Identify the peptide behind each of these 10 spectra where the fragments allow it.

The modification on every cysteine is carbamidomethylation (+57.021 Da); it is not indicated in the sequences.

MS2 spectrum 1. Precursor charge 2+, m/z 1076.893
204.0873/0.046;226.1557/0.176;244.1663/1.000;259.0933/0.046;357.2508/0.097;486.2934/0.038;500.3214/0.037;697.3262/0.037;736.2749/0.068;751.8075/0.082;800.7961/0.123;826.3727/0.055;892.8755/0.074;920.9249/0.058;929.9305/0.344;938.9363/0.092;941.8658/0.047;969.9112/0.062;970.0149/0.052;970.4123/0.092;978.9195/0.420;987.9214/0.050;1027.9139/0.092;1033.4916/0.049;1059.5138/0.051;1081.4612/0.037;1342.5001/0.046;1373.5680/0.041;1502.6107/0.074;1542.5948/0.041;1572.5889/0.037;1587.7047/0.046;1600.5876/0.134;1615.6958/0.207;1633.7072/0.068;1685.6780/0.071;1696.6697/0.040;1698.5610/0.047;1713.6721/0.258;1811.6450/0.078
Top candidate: not identified

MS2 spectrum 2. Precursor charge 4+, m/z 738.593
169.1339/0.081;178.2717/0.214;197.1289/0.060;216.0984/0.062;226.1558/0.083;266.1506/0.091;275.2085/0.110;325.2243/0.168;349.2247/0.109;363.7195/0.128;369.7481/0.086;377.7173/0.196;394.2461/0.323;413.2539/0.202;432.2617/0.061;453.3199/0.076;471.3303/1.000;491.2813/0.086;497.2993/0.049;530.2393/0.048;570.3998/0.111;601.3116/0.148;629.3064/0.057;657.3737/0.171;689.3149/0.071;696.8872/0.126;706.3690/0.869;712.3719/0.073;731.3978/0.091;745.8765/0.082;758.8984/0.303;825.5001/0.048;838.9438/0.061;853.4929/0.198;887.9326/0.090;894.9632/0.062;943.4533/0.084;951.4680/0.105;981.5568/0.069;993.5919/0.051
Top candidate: KPPAPPS[Phospho]PVQSQS[Phospho]PSTNWS[Phospho]PAVPVKK
Confidence: possible, 60%
Alternatives: KPPAPPS[Phospho]PVQS[Phospho]QSPSTNWS[Phospho]PAVPVKK [unlikely, 20%]; KPPAPPS[Phospho]PVQSQS[Phospho]PS[Phospho]TNWSPAVPVKK [unlikely, 10%]
Positional isomers that this scan does not fully resolve.
Annotated peaks, taking the likeliest candidate: 169.1339 -> int PV-CO, 197.1289 -> int PV, 216.0984 -> int QS, 226.1558 -> b2+, 266.1506 -> int PPA, 275.2085 -> y2+, 325.2243 -> int PVK, 369.7481 -> y7++, 377.7173 -> b8-H3PO4++, 394.2461 -> b4+, 453.3199 -> y4-H2O+, 471.3303 -> y4+, 497.2993 -> y9-H3PO4++, 570.3998 -> y5+, 657.3737 -> b7-H3PO4+, 696.8872 -> y13-H3PO4++, 745.8765 -> y13++, 853.4929 -> b9-H3PO4+, 887.9326 -> y16-H3PO4++, 951.4680 -> b9+, 981.5568 -> b10-H3PO4+, 993.5919 -> y9-H3PO4+

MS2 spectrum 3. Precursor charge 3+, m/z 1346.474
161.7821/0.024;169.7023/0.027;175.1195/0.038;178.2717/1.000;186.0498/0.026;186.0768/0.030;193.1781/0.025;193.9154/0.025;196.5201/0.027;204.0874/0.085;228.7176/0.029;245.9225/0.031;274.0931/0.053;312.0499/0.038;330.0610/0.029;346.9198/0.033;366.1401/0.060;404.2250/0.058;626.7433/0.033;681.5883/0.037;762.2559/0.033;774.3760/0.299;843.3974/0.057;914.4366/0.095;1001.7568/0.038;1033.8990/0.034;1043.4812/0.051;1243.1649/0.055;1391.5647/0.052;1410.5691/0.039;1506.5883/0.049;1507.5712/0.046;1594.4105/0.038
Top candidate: no confident match

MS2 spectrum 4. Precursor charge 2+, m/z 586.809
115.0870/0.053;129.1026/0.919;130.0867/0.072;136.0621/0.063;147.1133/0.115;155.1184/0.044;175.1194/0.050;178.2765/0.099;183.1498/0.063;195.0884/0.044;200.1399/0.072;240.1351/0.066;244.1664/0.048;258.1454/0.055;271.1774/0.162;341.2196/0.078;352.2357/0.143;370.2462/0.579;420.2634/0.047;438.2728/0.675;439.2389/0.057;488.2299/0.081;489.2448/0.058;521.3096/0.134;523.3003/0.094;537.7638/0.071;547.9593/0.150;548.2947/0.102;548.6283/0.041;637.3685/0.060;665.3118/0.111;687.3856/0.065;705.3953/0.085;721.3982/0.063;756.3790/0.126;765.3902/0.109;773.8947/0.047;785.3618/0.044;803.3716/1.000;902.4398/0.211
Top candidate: AAKVPST[Phospho]PPPK
Confidence: probable, 90%
Alternatives: AAKVPS[Phospho]TPPPK [unlikely, 5%]
Positional isomers that this scan does not fully resolve.
Monoisotopic mass: 1171.6002 Da; Residues the ladder does not order: A1-K3, P5-T7
Annotated peaks, taking the likeliest candidate: 115.0870 -> a2+, 129.1026 -> y1-H2O+, 130.0867 -> y1-NH3+, 147.1133 -> y1+, 200.1399 -> int AK, 244.1664 -> y2+, 271.1774 -> b3+, 341.2196 -> y3+, 352.2357 -> b4-H2O+, 370.2462 -> b4+, 420.2634 -> y4-H2O+, 438.2728 -> y4+, 521.3096 -> y5-H3PO4+, 637.3685 -> b7-H3PO4+, 705.3953 -> y7-H3PO4+, 785.3618 -> y7-H2O+, 803.3716 -> y7+, 902.4398 -> y8+

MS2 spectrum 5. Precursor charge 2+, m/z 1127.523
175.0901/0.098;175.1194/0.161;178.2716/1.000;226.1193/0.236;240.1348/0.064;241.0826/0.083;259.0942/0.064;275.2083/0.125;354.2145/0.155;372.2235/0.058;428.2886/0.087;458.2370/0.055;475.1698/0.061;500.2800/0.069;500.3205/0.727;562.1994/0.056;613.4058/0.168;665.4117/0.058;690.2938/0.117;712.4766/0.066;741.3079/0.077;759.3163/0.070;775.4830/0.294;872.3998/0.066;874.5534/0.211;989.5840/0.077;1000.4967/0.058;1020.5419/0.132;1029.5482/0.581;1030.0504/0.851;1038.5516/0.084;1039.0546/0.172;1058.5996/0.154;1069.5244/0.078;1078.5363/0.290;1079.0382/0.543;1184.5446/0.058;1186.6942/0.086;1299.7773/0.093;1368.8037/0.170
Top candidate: TEEDSKS[Phospho]IKS[Phospho]DVPVYLKR
Confidence: probable, 90%
Alternatives: TEEDS[Phospho]KSIKS[Phospho]DVPVYLKR [unlikely, 5%]
Positional isomers that this scan does not fully resolve.
Monoisotopic mass: 2253.0331 Da; Residues the ladder does not order: T1-D4, S7-S10, P13-K17
Annotated peaks, taking the likeliest candidate: 175.1194 -> y1+, 475.1698 -> b4+, 562.1994 -> b5+, 690.2938 -> b6+, 759.3163 -> b7-H3PO4+, 775.4830 -> y6+, 872.3998 -> b8-H3PO4+, 874.5534 -> y7+, 989.5840 -> y8+, 1000.4967 -> b9-H3PO4+, 1058.5996 -> y9-H3PO4+, 1078.5363 -> precursor-H3PO4++, 1079.0382 -> precursor-H3PO4++ 13C, 1186.6942 -> y10-H3PO4+, 1299.7773 -> y11-H3PO4+

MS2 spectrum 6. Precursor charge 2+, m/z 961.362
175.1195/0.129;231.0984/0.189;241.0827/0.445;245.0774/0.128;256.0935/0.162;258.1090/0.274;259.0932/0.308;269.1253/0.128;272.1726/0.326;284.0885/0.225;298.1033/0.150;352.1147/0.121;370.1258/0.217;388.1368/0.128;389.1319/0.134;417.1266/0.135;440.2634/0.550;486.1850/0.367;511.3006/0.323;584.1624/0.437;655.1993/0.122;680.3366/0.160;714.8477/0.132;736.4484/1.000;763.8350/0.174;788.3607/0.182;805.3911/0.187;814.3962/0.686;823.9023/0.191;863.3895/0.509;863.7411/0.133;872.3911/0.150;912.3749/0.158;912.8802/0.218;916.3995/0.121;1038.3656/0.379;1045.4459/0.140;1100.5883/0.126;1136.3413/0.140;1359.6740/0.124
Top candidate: not identified

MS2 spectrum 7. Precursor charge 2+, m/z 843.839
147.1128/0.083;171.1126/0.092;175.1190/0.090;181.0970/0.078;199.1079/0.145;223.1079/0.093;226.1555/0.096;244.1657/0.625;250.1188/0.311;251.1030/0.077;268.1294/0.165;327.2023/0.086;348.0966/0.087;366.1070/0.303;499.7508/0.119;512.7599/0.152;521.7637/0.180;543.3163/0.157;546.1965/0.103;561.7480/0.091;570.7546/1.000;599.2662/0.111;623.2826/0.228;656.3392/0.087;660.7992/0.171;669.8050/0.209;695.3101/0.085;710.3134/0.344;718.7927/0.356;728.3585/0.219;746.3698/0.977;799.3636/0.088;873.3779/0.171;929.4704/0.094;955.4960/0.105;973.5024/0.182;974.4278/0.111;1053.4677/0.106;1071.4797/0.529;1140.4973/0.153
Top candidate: YSPTS[Phospho]PTYSPTT[Phospho]PK
Confidence: likely, 70%
Alternatives: YSPTS[Phospho]PTYS[Phospho]PTTPK [unlikely, 25%]
Positional isomers that this scan does not fully resolve.
Annotated peaks, taking the likeliest candidate: 147.1128 -> y1+, 171.1126 -> int PT-CO, 181.0970 -> int PT-H2O, 199.1079 -> int PT, 223.1079 -> a2+, 226.1555 -> y2-H2O+, 244.1657 -> y2+, 251.1030 -> b2+, 327.2023 -> y3-H3PO4+, 348.0966 -> int PTS[Phospho]-H2O, 366.1070 -> int PTS[Phospho], 570.7546 -> y10-H3PO4++, 623.2826 -> y5+, 669.8050 -> y12-H3PO4++, 710.3134 -> y6+, 718.7927 -> y12++, 873.3779 -> y7+, 973.5024 -> y9-H3PO4+, 974.4278 -> y8+, 1053.4677 -> y9-H2O+, 1071.4797 -> y9+, 1140.4973 -> y10-H3PO4+

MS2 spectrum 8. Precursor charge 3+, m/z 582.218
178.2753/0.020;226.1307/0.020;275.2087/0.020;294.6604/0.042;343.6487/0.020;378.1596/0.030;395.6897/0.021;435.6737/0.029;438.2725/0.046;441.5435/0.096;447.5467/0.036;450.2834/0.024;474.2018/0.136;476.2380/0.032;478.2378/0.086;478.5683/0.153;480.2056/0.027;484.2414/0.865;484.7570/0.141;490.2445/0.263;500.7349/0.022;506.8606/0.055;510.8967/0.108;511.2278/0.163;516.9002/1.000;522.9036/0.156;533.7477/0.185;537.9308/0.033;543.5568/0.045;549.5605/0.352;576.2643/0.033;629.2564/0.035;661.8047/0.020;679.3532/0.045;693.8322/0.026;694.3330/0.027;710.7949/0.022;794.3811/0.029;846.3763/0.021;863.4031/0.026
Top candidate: unidentified

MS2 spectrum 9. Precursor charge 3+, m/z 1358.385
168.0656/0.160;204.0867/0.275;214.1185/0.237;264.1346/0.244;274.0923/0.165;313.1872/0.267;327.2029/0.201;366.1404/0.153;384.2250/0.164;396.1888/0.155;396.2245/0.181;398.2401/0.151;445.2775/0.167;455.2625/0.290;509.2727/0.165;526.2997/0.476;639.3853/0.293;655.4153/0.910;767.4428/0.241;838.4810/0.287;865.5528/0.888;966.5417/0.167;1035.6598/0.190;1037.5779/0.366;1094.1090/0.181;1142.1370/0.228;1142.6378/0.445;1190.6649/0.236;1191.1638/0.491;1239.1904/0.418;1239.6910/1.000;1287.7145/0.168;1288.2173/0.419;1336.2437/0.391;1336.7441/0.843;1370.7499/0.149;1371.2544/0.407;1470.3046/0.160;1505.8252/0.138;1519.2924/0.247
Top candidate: AAALQALQAQAPTS[Phospho]PPPPPPPLKAEQEEEGLPLPLANIK
Confidence: probable, 95%
Alternatives: nothing close
Monoisotopic mass: 4072.1286 Da; Residues the ladder does not order: P12-S14, P19-E29, G30-L31, P32-L33, P34-L35, A36-K39
Annotated peaks: 214.1185 -> b3+, 313.1872 -> int ALQ, 327.2029 -> b4+, 384.2250 -> int AALQ, 396.2245 -> int PLAN, 445.2775 -> y4+, 455.2625 -> b5+, 509.2727 -> b6-NH3+, 526.2997 -> b6+, 639.3853 -> b7+, 655.4153 -> y6+, 767.4428 -> b8+, 838.4810 -> b9+, 865.5528 -> y8+, 966.5417 -> b10+, 1035.6598 -> y10+, 1037.5779 -> b11+, 1142.1370 -> y21++, 1142.6378 -> y21++ 13C, 1190.6649 -> y22++, 1191.1638 -> y22++ 13C, 1239.1904 -> y23++, 1239.6910 -> y23++ 13C, 1287.7145 -> y24++, 1288.2173 -> y24++ 13C, 1336.2437 -> y25++, 1336.7441 -> y25++ 13C, 1370.7499 -> y26-H3PO4++, 1371.2544 -> y26-H3PO4++ 13C

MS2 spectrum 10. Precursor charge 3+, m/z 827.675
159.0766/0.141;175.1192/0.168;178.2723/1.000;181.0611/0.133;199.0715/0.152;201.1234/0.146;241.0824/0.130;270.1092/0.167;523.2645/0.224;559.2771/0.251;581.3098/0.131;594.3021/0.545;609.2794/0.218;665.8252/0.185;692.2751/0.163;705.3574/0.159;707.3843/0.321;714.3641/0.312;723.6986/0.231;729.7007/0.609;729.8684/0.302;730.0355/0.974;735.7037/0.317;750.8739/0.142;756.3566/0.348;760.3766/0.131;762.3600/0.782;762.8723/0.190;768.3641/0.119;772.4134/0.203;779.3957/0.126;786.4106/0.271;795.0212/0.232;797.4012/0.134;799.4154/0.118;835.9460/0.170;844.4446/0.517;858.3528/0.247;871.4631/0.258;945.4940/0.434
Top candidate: not identified

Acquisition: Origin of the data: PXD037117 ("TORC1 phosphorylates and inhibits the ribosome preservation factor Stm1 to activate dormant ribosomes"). The study's record names Saccharomyces cerevisiae and Homo sapiens. The spectra were recorded on Orbitrap Fusion Lumos.